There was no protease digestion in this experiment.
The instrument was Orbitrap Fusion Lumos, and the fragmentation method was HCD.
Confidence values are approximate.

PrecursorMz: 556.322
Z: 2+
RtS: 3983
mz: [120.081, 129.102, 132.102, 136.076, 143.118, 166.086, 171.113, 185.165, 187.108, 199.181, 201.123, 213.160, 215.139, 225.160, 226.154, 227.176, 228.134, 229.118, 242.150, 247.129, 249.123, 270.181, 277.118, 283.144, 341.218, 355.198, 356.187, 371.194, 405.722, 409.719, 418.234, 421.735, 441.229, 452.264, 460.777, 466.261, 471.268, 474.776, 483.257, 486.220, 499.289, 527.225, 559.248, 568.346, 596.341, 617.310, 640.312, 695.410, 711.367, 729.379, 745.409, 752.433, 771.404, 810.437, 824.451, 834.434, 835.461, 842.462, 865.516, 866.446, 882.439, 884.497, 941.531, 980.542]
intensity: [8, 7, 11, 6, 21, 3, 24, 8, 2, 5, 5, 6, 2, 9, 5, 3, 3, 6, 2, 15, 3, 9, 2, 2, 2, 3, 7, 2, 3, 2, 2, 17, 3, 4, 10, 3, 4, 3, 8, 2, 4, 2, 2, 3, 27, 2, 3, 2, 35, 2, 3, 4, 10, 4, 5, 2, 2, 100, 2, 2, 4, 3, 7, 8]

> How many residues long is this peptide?
Peptide length = 11 residues.

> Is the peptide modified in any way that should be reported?
No reportable modification.

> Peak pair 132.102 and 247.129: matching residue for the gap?
The difference is 115.027, which corresponds to aspartate (D), residue mass 115.027.

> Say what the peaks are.
132.102 [y1], 247.129 [y2], 617.310 [y6], 745.409 [y7], 842.462 [y8], 421.735 [y8++], 941.531 [y9], 471.268 [y9++], 171.113 [b2], 270.181 [b3], 752.433 [b8], 865.516 [b9], 980.542 [b10], 229.118 [y2-H2O], 824.451 [y8-H2O], 143.118 [a2], 185.165 [internal LV-CO], 213.160 [internal LV], 226.154 [internal PK], 242.150 [internal GAL], 355.198 [internal PKE], 371.194 [internal EGAL], 483.257 [internal PKEGA], 596.341 [internal PKEGAL]

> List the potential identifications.
GLVPKEGALDL [almost certain]

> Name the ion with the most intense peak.
m/z 842.462 = y8; the last 8 residues (PKEGALDL), charge 1+.